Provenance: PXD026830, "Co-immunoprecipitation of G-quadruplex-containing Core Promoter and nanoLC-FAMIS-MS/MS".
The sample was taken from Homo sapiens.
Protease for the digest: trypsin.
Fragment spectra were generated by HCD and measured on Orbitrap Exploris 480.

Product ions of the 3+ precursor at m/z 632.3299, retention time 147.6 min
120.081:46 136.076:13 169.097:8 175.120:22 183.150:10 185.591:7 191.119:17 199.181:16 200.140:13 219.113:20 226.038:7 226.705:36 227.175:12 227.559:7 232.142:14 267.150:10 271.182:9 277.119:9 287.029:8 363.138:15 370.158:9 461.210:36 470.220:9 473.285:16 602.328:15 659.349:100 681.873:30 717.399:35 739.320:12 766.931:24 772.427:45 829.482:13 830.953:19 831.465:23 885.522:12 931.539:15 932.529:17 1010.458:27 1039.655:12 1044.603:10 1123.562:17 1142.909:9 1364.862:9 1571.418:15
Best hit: not identified